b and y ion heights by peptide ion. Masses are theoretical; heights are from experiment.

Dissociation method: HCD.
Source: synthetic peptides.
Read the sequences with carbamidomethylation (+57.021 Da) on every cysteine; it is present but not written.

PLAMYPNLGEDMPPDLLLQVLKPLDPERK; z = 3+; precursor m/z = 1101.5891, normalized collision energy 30
147.113 5 y1
211.144 27 b2
282.181 63 b3
303.214 6 y2
413.222 44 b4
529.309 100 y4
576.285 62 b5
673.338 6 b6
718.435 4 y12²⁺
787.381 5 b7
854.473 56 y7
900.465 12 b8
982.568 15 y8
986.086 29 y17²⁺
1051.606 13 y18²⁺
1201.556 7 b11
1202.151 15 y21²⁺
1258.693 4 y22²⁺
1322.779 6 y11
1332.596 16 b12
1364.241 41 y24²⁺
1387.729 5 b25²⁺
1971.164 5 y17

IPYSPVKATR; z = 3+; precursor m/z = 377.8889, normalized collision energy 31
174.106 1 y3²⁺
175.119 12 y1
211.144 3 b2
238.153 5 y4²⁺
276.167 9 y2
287.687 2 y5²⁺
336.214 68 y6²⁺
347.204 52 y3
379.730 58 y7²⁺
461.261 24 y8²⁺
475.299 58 y4
509.788 29 y9²⁺
558.292 1 b5
574.367 19 y5
671.420 100 y6
758.452 87 y7
921.515 34 y8

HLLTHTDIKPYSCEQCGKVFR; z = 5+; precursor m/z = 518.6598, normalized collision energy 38
175.119 100 y1
251.150 62 b2
301.674 20 b5²⁺
322.187 66 y2
352.198 70 b6²⁺
364.234 14 b3
383.705 14 y6²⁺
409.711 34 b7²⁺
421.256 85 y3
465.282 28 b4
510.899 11 y12³⁺
512.256 12 y8²⁺
530.301 12 b9²⁺
549.351 17 y4
592.271 26 y9²⁺
606.372 51 y5
635.787 35 y10²⁺
765.845 38 y12²⁺
766.403 68 y6
818.416 18 b7
894.461 29 y7
1023.504 23 y8
1270.567 17 y10

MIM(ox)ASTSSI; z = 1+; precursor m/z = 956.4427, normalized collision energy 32
219.134 9 y2
245.132 28 b2
306.166 6 y3
392.167 100 b3
463.204 29 b4
550.236 14 b5
712.318 5 y7

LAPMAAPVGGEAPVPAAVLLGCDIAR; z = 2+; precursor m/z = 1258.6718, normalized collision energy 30
175.119 10 y1
246.156 4 y2
282.181 4 b3
359.240 15 y3
413.222 6 b4
484.259 45 b5
555.296 62 b6
634.298 5 y5
691.319 32 y6
751.417 5 b8
804.403 17 y7
808.439 4 b9
917.487 29 y8
981.527 53 y20²⁺
994.503 12 b11
1016.556 13 y9
1017.046 14 y21²⁺
1065.540 13 b12
1087.593 16 y10
1158.630 4 y11
1166.611 31 y24²⁺
1255.683 100 y12
1261.661 5 b14
1451.804 93 y14
1522.841 38 y15
1708.905 12 y17
1765.927 17 y18
1962.048 31 y20

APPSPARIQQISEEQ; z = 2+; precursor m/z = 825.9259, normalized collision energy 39
147.076 90 y1
169.097 100 b2
266.150 14 b3
276.119 16 y2
353.182 15 b4
405.162 2 y3
450.235 3 b5
492.194 3 y4
523.791 2 b10²⁺
580.333 2 b11²⁺
677.373 17 b7
790.457 6 b8
918.516 10 b9
1046.574 17 b10
1130.580 3 y9
1159.658 6 b11
1246.690 5 b12
1298.670 32 y11
1375.733 9 b13
1385.702 13 y12
1482.755 86 y13
1504.775 4 b14
1579.807 2 y14